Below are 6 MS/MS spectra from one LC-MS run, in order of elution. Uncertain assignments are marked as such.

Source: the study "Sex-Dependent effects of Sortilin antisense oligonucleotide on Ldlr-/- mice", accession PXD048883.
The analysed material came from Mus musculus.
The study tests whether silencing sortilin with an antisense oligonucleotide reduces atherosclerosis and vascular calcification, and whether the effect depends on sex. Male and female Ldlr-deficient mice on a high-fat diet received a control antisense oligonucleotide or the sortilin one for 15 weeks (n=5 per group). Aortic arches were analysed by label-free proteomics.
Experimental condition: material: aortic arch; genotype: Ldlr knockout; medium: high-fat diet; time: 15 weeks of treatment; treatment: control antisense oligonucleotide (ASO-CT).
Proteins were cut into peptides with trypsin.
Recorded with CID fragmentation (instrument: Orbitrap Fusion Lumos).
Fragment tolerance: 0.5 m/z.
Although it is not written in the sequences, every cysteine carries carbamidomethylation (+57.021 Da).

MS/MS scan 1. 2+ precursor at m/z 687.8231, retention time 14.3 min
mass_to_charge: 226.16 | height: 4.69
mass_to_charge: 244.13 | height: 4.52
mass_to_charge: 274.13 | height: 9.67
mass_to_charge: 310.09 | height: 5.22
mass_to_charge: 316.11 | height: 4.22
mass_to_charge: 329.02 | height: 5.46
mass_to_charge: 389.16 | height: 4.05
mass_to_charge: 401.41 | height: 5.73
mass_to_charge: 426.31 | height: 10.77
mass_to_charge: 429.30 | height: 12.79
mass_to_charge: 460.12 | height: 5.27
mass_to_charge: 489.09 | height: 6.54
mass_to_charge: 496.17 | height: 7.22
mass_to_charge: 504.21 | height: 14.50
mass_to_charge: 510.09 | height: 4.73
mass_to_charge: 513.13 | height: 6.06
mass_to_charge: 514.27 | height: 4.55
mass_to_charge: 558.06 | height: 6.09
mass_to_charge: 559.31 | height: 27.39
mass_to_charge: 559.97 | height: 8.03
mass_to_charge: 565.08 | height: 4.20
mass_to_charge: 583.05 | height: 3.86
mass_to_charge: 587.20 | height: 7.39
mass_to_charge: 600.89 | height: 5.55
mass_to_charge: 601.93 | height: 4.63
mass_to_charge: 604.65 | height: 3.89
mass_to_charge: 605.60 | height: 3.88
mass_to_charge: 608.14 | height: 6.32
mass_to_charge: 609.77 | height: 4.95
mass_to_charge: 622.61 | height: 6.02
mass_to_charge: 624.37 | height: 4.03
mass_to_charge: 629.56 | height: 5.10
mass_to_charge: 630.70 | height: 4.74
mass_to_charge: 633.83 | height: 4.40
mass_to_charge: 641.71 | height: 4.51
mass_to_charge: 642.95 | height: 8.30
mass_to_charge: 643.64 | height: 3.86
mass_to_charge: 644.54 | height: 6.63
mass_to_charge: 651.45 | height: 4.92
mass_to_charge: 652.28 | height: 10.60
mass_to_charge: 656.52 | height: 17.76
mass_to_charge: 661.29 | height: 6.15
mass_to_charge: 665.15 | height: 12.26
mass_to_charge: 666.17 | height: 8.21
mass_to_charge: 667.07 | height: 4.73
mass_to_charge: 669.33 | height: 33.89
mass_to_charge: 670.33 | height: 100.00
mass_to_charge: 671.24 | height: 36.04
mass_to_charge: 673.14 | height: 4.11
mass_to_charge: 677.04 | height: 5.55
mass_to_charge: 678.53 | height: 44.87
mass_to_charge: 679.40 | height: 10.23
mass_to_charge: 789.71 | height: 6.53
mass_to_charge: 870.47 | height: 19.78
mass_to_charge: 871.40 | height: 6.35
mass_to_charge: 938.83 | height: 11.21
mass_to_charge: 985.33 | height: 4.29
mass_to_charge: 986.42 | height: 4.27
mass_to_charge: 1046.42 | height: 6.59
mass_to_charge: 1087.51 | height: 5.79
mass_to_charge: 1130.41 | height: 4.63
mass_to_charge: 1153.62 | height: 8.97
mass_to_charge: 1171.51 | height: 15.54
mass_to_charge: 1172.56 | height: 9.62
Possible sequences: {"ATDTDPSQVSQ[+0.9840]PK": 0.90}
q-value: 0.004
Peak identities:
m/z 244.13: y2
m/z 460.12: y4
m/z 559.31: y5
m/z 1087.51: y10
m/z 652.28: y12 2+
m/z 389.16: b4
m/z 504.21: b5
m/z 226.16: y2-H2O
m/z 985.33: b10-NH3
m/z 670.33: b7-H2O or y6-NH3
m/z 678.53: prec-H2O 2+

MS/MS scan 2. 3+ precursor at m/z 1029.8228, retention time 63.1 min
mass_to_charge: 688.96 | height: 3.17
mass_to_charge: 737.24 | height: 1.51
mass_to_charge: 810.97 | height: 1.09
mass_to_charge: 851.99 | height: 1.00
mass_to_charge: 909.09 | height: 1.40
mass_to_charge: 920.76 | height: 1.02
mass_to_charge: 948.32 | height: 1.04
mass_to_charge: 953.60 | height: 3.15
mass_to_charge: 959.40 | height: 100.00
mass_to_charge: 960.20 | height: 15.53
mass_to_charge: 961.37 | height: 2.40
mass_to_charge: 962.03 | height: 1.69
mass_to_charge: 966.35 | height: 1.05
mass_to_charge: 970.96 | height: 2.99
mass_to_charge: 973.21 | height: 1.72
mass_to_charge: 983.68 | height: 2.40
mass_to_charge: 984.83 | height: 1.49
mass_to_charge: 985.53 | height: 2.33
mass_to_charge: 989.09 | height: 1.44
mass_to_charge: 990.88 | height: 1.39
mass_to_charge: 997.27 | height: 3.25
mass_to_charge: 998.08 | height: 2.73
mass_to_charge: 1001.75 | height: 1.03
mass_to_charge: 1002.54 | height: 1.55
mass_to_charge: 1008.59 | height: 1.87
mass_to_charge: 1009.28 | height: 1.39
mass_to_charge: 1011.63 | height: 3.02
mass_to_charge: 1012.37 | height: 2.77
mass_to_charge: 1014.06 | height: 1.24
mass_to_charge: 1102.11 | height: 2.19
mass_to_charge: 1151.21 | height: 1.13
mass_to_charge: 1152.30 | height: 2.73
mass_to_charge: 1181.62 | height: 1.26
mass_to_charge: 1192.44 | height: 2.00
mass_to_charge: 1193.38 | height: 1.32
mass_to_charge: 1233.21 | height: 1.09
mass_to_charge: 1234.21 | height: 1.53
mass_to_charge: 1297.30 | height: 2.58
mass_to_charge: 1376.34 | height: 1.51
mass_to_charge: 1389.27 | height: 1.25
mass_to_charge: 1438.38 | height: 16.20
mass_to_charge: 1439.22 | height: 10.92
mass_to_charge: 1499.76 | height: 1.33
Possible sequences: {"VLPGQQYVYVLHANEPSPGEGDSN[+0.9840]CVTR": 0.40, "other": 0.60}
Peak identities:
m/z 1192.44: y11
m/z 688.96: y13 2+
m/z 970.96: y18 2+
m/z 1102.11: y20 2+
m/z 1297.30: y23 2+
m/z 1438.38: y26 2+
m/z 959.40: y26 3+
m/z 997.27: b18 2+
m/z 1011.63: y19-H2O 2+
m/z 1193.38: y11 13C

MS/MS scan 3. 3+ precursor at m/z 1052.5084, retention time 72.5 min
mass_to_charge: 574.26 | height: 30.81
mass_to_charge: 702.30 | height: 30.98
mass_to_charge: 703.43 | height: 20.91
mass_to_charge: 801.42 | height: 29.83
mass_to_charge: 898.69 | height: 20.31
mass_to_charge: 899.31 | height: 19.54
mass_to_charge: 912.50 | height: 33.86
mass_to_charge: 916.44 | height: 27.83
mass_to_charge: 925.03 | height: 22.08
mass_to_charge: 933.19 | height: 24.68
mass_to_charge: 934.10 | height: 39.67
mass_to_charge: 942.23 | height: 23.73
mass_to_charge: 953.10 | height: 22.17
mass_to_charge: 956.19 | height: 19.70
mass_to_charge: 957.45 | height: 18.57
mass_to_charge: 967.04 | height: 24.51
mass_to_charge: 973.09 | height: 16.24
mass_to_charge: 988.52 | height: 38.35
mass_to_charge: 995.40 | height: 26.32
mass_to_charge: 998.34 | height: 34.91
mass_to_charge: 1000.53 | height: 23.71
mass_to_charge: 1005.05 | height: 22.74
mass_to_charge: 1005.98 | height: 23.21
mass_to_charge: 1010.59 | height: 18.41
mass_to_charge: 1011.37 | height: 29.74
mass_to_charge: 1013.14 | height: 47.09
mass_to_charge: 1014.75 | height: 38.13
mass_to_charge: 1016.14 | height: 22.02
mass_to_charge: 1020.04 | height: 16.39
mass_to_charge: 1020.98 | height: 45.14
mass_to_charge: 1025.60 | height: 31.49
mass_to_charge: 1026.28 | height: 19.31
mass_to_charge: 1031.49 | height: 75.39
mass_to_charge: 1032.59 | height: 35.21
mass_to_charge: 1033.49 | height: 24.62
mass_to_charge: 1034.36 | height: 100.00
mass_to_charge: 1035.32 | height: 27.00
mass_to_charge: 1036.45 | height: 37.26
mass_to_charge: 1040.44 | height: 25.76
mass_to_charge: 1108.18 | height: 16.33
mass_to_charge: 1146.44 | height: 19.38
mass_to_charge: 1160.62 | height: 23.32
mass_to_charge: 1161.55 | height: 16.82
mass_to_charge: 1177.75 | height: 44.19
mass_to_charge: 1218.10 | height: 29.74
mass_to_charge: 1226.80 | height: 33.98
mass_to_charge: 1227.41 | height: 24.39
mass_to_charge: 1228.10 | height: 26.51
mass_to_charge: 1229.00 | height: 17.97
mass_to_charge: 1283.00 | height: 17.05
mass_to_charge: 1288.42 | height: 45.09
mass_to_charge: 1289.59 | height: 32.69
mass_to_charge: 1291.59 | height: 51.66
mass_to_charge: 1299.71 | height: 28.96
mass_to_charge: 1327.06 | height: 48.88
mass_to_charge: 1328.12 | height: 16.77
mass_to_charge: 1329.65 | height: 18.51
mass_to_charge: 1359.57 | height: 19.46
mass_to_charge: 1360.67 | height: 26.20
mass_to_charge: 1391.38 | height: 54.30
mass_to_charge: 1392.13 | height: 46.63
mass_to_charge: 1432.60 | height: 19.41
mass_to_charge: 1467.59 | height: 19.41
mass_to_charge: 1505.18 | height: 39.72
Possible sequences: {"RSTPDPEESPQELTDLAQETEVQAENIK selected as M+1": 0.75, "RSTPDPEESPQELTDLAQ[+0.9840]ETEVQAENIK": 0.05, "RSTPDPEESPQ[+0.9840]ELTDLAQETEVQAENIK": 0.05}
A deamidated peptide is hard to tell from a heavier isotope of the unmodified one.
Peak identities, taking the likeliest candidate:
m/z 574.26: y5
m/z 702.30: y6
m/z 801.42: y7
m/z 1031.49: y9
m/z 1160.62: y10
m/z 1288.42: y11
m/z 1359.57: y12
m/z 1299.71: y23 2+
m/z 898.69: b16 2+
m/z 934.10: b17 2+
m/z 998.34: b18 2+
m/z 1177.75: b21 2+
m/z 1226.80: b22 2+
m/z 1291.59: b23 2+
m/z 1327.06: b24 2+
m/z 1391.38: b25 2+
m/z 1505.18: b27 2+
m/z 925.03: b17-H2O 2+
m/z 1218.10: b22-H2O 2+
m/z 1032.59: y9 13C
m/z 1161.55: y10 13C
m/z 1289.59: y11 13C

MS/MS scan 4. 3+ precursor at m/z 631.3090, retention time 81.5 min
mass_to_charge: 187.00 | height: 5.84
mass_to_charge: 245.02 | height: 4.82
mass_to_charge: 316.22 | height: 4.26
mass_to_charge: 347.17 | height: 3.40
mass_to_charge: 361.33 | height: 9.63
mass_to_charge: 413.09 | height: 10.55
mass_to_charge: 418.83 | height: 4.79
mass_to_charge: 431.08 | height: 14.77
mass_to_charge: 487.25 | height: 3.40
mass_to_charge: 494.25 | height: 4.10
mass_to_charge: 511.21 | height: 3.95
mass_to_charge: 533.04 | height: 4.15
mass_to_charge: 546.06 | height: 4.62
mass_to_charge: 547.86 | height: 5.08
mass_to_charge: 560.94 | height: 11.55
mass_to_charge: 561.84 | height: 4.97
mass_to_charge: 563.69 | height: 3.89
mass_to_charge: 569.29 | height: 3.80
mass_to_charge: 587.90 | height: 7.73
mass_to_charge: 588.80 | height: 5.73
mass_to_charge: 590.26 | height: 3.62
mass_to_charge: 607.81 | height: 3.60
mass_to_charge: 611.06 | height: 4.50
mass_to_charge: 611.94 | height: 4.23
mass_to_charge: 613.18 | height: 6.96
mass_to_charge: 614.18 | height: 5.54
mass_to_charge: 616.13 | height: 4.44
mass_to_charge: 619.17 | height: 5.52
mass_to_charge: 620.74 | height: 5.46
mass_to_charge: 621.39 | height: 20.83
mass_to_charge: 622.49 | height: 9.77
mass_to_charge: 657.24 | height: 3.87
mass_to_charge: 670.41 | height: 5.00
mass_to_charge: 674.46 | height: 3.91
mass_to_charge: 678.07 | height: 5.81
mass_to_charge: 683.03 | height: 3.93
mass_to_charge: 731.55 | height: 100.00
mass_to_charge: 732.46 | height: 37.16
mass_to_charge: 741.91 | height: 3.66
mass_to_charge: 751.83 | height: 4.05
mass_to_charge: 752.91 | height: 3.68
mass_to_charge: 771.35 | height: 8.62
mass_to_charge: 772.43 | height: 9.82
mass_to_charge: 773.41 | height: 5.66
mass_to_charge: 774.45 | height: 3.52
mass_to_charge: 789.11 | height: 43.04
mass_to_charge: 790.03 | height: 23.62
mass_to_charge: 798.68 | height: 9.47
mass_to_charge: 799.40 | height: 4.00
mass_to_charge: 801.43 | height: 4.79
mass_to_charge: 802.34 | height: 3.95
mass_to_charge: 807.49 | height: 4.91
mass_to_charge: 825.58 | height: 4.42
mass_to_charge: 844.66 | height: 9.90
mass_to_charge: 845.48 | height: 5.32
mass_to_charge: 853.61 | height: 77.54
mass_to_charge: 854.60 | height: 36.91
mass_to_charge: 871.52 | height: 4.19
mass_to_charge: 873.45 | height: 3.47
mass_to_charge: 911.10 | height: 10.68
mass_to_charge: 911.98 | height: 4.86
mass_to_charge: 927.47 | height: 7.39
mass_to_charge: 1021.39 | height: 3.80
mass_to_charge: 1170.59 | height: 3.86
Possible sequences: {"IAQDLEMYGVN[+0.9840]YFSIK": 0.95}
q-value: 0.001
Peak identities:
m/z 347.17: y3
m/z 494.25: y4
m/z 657.24: y5
m/z 772.43: y6
m/z 871.52: y7
m/z 670.41: b6
m/z 801.43: b7
m/z 1021.39: b9
m/z 511.21: b9 2+
m/z 560.94: b10 2+
m/z 873.45: b15 2+

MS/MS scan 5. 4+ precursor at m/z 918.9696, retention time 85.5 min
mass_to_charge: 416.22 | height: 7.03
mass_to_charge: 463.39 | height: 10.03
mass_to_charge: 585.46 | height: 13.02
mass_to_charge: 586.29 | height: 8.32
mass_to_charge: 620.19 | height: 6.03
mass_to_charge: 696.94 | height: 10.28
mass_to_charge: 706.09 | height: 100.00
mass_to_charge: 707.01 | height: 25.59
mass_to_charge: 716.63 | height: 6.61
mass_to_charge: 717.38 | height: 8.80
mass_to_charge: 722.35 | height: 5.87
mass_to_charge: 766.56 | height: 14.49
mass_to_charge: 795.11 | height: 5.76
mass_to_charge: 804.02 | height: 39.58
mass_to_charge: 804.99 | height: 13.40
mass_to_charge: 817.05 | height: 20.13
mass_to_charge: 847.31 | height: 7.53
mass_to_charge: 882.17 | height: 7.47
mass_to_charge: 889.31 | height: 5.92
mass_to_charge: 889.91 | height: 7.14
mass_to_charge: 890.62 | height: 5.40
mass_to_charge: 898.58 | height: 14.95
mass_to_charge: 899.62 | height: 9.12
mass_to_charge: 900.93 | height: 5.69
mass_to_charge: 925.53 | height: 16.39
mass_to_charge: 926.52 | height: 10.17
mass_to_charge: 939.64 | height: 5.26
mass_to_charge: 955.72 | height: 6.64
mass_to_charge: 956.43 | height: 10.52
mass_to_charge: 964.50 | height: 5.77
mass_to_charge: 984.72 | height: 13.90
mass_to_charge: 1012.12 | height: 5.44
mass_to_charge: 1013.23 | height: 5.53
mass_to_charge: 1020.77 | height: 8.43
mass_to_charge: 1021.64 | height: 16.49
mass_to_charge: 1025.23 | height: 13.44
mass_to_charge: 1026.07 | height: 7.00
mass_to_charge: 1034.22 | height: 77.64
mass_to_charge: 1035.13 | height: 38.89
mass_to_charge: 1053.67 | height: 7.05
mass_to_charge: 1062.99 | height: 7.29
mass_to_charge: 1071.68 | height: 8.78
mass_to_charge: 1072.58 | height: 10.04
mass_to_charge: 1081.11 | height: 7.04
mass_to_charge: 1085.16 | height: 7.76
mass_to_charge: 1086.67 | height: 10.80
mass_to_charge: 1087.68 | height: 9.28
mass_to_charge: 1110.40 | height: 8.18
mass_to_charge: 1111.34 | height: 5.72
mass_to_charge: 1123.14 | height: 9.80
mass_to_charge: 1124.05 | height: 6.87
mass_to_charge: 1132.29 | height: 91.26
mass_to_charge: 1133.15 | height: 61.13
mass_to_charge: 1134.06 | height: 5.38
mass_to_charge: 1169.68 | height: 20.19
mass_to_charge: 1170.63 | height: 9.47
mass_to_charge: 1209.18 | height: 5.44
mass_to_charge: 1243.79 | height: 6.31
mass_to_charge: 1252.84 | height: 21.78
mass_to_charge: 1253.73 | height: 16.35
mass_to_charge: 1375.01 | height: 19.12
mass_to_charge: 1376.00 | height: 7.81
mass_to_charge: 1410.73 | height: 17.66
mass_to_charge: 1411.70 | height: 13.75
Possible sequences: {"FVPREEGPYEVEVTYDGVPVPGSPFPLEAVAPTK": 0.90}
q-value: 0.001
Peak identities:
m/z 416.22: y4
m/z 925.53: y9
m/z 463.39: y9 2+
m/z 1072.58: y10
m/z 1169.68: y11
m/z 585.46: y11 2+
m/z 1410.73: y14
m/z 706.09: y14 2+
m/z 804.02: y16 2+
m/z 882.17: y18 2+
m/z 939.64: y19 2+
m/z 1071.68: y21 2+
m/z 766.56: b13 2+
m/z 817.05: b14 2+
m/z 898.58: b15 2+
m/z 956.43: b16 2+
m/z 984.72: b17 2+
m/z 1034.22: b18 2+
m/z 1132.29: b20 2+
m/z 1209.18: b22 2+
m/z 1252.84: b23 2+
m/z 1375.01: b25 2+
m/z 1012.12: y20-H2O 2+
m/z 1025.23: b18-H2O 2+
m/z 1123.14: b20-H2O 2+
m/z 1243.79: b23-H2O 2+
m/z 926.52: y9 13C
m/z 1170.63: y11 13C
m/z 1411.70: y14 13C

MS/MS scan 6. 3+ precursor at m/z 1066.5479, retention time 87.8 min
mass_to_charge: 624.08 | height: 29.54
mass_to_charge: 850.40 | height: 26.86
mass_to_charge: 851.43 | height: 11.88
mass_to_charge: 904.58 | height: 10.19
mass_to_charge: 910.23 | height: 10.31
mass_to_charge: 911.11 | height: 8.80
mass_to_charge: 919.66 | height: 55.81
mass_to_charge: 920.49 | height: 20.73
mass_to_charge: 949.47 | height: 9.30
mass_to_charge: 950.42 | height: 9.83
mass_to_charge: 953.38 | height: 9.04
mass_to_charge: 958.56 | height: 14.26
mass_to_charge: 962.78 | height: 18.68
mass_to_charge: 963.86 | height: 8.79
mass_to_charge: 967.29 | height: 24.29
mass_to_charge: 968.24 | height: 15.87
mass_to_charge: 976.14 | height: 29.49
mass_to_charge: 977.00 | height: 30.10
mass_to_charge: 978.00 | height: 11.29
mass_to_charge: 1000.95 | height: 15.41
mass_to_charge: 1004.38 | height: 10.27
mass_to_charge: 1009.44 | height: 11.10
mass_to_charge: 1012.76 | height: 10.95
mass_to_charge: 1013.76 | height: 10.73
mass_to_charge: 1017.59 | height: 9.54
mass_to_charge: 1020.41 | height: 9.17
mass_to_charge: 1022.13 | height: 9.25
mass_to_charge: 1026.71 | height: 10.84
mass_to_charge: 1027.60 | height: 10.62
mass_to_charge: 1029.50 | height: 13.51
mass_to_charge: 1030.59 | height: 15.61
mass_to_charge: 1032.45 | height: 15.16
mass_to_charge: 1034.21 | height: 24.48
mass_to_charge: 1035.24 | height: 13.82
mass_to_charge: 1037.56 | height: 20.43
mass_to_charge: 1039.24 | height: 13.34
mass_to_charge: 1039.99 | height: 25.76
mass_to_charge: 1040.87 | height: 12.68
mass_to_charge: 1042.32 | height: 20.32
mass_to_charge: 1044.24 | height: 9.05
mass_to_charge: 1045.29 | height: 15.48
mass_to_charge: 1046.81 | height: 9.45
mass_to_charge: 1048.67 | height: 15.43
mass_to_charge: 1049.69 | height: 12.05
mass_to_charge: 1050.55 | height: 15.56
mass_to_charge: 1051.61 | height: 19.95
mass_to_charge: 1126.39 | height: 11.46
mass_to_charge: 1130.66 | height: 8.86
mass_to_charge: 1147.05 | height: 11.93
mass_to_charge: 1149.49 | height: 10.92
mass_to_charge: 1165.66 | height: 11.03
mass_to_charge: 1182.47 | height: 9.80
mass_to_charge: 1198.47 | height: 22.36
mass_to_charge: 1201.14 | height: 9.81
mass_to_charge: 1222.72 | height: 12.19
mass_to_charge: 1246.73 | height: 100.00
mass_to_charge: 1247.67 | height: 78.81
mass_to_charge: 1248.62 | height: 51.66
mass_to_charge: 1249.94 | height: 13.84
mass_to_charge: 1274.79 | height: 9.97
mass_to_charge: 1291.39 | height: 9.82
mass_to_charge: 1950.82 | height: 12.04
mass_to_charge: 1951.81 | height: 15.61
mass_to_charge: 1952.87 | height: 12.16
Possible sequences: {"LESEETIVLEAHDAQGDIPVTVTVQDFLK selected as M+1": 0.70, "other": 0.30}
Peak identities:
m/z 850.40: y7
m/z 949.47: y8
m/z 1050.55: y9
m/z 1149.49: y10
m/z 1246.73: y11
m/z 624.08: y11 2+
m/z 1198.47: y22 2+
m/z 919.66: b17 2+
m/z 1950.82: b18
m/z 976.14: b18 2+
m/z 1032.45: y9-H2O
m/z 851.43: y7 13C
m/z 1247.67: y11 13C
m/z 1951.81: b18 13C